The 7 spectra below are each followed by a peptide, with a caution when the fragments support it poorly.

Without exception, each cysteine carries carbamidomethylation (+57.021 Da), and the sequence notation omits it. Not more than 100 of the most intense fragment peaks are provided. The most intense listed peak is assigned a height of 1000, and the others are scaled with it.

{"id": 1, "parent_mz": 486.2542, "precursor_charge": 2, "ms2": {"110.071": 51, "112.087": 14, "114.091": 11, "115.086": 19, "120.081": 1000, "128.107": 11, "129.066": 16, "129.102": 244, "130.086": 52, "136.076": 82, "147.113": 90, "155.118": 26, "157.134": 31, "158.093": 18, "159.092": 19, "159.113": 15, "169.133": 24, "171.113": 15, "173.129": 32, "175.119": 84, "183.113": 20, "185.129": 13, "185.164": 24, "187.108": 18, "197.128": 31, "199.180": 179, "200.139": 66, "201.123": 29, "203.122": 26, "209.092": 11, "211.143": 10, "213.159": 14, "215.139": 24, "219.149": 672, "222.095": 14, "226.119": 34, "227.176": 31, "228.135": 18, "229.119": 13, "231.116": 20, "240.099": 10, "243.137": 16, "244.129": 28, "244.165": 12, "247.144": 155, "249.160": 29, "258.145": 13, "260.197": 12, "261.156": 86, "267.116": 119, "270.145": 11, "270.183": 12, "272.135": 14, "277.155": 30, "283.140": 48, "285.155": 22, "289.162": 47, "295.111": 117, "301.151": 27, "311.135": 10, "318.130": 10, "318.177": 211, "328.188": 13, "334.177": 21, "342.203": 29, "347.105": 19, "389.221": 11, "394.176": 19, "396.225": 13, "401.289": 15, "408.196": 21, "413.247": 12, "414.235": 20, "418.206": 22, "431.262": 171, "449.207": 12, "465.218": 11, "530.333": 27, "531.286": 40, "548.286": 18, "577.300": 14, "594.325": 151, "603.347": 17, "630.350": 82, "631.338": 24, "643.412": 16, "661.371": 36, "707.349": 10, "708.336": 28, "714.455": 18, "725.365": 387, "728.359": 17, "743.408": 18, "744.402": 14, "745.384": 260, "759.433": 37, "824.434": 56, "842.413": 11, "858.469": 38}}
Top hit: FVMYLGNK [99%]
Assignments:
ion	m/z
y1 +K	147.113
y2 +N	261.156
y3 +G	318.177
y4 +L	431.262
y5 +Y	594.325
y6 +M	725.365
y7 +V	824.434
b2 +FV	247.144
y1-H2O	129.102
y1-NH3	130.086
y2-NH3	244.129
y3-NH3	301.151
y4-NH3	414.235
y5-NH3	577.300
y6-NH3	708.336
a2	219.149
internal LG	171.113
internal VM-CO	203.122
internal VM	231.116
internal YL-CO	249.160
internal MY-CO	267.116
internal YL	277.155
internal LGN	285.155
internal MY	295.111
internal YLG	334.177
internal MYL	408.196
internal MYLG	465.218
imm(F)	120.081
imm(Y)	136.076

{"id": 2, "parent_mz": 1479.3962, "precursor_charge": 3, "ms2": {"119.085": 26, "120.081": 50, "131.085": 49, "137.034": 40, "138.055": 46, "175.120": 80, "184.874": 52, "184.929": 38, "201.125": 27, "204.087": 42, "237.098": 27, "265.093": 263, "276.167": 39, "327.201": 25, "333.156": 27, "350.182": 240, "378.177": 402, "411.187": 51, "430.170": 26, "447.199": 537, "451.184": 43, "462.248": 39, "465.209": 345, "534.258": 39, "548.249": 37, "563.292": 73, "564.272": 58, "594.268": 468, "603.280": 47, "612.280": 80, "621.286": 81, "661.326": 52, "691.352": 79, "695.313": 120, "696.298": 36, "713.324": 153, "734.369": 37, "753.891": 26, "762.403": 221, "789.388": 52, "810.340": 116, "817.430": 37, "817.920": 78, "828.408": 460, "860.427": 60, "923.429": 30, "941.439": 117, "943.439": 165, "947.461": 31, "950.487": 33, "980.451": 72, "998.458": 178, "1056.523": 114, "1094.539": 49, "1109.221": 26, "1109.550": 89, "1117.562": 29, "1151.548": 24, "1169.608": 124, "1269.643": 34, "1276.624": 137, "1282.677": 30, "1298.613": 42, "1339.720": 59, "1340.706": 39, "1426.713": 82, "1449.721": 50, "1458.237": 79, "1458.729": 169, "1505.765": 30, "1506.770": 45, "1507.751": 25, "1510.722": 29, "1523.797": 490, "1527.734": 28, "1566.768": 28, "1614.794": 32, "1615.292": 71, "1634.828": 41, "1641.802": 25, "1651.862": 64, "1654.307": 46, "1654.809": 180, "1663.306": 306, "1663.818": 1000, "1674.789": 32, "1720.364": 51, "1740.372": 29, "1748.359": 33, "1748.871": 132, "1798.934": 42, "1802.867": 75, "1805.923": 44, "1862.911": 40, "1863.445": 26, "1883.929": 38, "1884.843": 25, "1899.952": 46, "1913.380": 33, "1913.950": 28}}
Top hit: no confident match

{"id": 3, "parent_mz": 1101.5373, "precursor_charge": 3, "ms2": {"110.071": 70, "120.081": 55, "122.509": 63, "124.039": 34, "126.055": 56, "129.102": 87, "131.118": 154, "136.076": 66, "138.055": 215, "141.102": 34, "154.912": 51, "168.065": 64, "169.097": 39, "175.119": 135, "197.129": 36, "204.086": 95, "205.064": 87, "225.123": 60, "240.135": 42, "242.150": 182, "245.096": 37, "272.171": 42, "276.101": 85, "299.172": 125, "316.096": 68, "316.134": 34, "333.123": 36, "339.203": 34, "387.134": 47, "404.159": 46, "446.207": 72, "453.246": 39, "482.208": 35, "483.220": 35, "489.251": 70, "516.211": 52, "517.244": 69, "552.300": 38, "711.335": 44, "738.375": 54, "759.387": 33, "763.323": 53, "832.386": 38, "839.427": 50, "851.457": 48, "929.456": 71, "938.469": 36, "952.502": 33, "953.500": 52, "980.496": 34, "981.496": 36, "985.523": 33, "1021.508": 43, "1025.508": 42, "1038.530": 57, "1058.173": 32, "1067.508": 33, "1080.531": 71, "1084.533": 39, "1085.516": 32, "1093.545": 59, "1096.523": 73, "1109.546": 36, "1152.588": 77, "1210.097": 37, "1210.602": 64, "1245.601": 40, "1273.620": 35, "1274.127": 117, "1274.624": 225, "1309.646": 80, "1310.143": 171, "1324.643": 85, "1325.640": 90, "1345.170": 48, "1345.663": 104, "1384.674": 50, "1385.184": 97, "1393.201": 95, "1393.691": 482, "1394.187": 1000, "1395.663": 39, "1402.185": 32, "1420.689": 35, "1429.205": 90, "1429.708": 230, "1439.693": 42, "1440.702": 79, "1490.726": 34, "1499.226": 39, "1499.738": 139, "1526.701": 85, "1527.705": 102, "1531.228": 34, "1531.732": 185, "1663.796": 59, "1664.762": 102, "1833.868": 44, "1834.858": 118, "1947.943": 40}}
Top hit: no confident match

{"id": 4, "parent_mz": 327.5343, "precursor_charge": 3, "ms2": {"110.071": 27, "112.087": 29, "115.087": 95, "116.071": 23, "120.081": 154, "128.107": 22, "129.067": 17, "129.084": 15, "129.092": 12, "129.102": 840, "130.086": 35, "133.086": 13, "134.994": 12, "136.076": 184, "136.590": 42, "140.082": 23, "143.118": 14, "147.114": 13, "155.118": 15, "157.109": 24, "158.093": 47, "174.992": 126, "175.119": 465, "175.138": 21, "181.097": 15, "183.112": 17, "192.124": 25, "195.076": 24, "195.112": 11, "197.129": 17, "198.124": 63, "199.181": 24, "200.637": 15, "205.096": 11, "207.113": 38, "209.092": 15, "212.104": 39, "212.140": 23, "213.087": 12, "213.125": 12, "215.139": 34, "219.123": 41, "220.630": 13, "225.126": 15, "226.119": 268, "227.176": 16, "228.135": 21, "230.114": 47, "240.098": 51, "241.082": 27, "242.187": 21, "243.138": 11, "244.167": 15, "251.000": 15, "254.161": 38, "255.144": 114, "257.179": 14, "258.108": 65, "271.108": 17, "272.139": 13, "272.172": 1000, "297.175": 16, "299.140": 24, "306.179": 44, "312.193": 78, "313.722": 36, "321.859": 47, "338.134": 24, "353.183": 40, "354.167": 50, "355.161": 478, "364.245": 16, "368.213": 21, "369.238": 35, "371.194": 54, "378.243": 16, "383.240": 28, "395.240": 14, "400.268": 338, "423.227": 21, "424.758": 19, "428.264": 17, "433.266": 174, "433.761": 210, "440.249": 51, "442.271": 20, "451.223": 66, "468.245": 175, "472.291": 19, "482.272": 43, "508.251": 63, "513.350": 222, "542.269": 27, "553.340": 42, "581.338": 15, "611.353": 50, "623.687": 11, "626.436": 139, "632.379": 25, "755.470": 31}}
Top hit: PQELLKPR [99%]
Assignments:
ion	m/z
y1 +R	175.119
y2 +P	272.172
y2²⁺	136.590
y3 +K	400.268
y3²⁺	200.637
y4 +L	513.350
y4²⁺	257.179
y5 +L	626.436
y5²⁺	313.722
y6 +E	755.470
y6²⁺	378.243
y7²⁺ +Q	442.271
b2 +PQ	226.119
b3 +E	355.161
b4 +L	468.245
y1-H2O	157.109
y1-NH3	158.093
y2-H2O	254.161
y2-NH3	255.144
y3-NH3	383.240
y3-NH3²⁺	192.124
y6-H2O²⁺	369.238
y7-H2O²⁺	433.266
y7-NH3²⁺	433.761
b2-NH3	209.092
b3-NH3	338.134
b4-NH3	451.223
a2	198.124
a4	440.249
precursor-NH3³⁺	321.859
internal LL-CO	199.181
internal LL	227.176
internal QE-CO	230.114
internal QE-H2O	240.098
internal LK	242.187
internal QE	258.108
internal QEL-H2O	353.183
internal QEL	371.194
imm(R-NH3)	112.087

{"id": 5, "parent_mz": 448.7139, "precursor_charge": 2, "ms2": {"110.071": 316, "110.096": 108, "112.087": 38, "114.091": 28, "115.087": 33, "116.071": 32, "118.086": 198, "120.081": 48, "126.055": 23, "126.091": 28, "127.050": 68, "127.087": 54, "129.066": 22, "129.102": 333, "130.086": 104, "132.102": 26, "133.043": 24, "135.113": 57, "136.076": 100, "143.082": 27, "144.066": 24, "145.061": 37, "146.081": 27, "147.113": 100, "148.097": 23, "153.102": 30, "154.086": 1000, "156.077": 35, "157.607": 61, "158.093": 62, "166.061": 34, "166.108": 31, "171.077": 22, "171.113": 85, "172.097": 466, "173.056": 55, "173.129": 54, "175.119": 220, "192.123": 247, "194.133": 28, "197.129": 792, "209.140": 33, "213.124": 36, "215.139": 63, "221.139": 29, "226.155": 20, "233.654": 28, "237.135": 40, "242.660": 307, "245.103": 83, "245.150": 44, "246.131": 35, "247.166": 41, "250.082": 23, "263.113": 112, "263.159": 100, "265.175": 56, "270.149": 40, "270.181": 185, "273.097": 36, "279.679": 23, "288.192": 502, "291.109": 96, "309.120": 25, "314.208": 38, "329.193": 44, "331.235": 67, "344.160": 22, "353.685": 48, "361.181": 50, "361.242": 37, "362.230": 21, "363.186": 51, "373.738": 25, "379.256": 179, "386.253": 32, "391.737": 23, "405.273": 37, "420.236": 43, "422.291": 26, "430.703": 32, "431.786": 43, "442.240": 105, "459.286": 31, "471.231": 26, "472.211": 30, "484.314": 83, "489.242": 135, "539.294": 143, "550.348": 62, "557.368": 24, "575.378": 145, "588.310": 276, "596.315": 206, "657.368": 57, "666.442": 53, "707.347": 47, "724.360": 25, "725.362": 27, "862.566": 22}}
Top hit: GDQGPP(+15.99)GPR [40%] / another sequence or form [60%]
Assignments:
ion	m/z
y1 +R	175.119
y3 +GP	329.193
y4 +P(+15.99)	442.240
y5 +P	539.294
y5²⁺	270.149
y6 +G	596.315
b2 +GD	173.056
y1-NH3	158.093
y7-NH3	707.347
a2	145.061
imm(R-NH3)	112.087

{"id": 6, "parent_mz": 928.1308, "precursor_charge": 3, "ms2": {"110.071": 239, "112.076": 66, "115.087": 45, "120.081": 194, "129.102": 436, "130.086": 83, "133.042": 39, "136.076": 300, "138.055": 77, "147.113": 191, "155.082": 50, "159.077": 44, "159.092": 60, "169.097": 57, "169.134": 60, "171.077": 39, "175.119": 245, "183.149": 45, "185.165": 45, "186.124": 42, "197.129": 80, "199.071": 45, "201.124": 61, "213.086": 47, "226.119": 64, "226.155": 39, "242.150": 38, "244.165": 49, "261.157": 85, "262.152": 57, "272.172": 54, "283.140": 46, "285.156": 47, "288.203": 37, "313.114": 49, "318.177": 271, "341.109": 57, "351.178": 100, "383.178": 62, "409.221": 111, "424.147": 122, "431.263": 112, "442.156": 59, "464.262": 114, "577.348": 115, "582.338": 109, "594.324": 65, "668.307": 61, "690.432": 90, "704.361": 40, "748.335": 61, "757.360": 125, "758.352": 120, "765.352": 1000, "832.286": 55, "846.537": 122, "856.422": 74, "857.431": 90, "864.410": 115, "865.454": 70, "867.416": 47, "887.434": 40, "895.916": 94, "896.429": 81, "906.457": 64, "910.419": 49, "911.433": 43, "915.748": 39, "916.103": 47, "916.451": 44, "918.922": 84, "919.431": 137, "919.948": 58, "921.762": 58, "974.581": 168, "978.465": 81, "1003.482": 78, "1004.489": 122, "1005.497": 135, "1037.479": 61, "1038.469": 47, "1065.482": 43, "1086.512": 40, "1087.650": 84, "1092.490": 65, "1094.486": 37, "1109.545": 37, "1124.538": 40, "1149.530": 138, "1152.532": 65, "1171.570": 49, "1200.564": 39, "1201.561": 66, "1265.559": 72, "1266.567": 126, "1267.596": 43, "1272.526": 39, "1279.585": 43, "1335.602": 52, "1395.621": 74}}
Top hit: no confident match

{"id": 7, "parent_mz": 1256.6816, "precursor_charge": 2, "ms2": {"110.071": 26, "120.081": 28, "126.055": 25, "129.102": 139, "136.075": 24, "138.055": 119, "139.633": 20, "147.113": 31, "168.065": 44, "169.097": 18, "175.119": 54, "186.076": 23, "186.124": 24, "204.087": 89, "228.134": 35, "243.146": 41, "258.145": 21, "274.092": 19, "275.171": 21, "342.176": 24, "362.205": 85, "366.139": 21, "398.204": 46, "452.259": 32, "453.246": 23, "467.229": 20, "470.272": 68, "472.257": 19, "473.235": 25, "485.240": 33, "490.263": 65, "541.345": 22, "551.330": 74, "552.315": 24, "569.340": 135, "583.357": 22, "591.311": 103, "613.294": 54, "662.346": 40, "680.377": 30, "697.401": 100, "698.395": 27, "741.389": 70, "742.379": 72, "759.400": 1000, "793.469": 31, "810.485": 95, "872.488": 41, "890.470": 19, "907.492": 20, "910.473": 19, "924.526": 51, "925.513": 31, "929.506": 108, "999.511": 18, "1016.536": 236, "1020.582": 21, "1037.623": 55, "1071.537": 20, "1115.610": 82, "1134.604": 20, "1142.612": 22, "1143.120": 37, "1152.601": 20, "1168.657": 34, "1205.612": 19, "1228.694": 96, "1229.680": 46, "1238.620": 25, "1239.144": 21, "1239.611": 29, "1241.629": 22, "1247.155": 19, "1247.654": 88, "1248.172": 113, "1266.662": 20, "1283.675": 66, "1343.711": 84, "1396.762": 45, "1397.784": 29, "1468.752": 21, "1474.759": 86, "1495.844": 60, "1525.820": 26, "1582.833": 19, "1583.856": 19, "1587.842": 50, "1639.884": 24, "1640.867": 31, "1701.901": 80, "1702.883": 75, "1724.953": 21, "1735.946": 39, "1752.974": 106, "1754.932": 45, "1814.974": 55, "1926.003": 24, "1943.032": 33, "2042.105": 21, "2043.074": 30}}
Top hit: LNGGKVQLNLMDLVSGIPATQSQK via the M+1 peak [99%]
Assignments:
ion	m/z
y1 +K	147.113
y2 +Q	275.171
y3 +S	362.205
y4 +Q	490.263
y5 +T	591.311
y6 +A	662.346
y7 +P	759.400
y8 +I	872.488
y9 +G	929.506
y10 +S	1016.536
y11 +V	1115.610
y12 +L	1228.694
y13 +D	1343.711
y14 +M	1474.759
y15 +L	1587.842
y16 +N	1701.901
y17 +L	1814.974
y18 +Q	1943.032
y19 +V	2042.105
y22²⁺ +GGK	1142.612
b2 +LN	228.134
b4 +GG	342.176
b5 +K	470.272
b6 +V	569.340
b7 +Q	697.401
b8 +L	810.485
b9 +N	924.526
b10 +L	1037.623
b11 +M	1168.657
b12 +D	1283.675
b13 +L	1396.762
b14 +V	1495.844
b16 +SG	1639.884
b17 +I	1752.974
b18²⁺ +P	925.513
y1-H2O	129.102
y2-NH3	258.145
y4-H2O	472.257
y4-NH3	473.235
y7-H2O	741.389
y7-NH3	742.379
y10-NH3	999.511
y18-NH3	1926.003
b5-H2O	452.259
b5-NH3	453.246
b6-H2O	551.330
b6-NH3	552.315
b7-NH3	680.377
b9-NH3	907.492
b10-NH3	1020.582
b12-NH3	1266.662
b17-NH3	1735.946
a6	541.345
internal PA	169.097
internal GK	186.124
internal GGK	243.146
internal PATQ	398.204
internal PATQS	485.240
internal PATQSQ	613.294
y22²⁺+i	1143.120

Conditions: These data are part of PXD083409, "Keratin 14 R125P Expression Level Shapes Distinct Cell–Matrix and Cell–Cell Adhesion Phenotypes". The analysed material came from Homo sapiens. Sample details: material: integrin adhesion complexes from keratinocytes; time: 72 h culture; extract: DTBP-crosslinked integrin adhesion complex isolation, in-gel trypsin digestion. The sample was digested using trypsin. Acquisition was done on Q Exactive HF.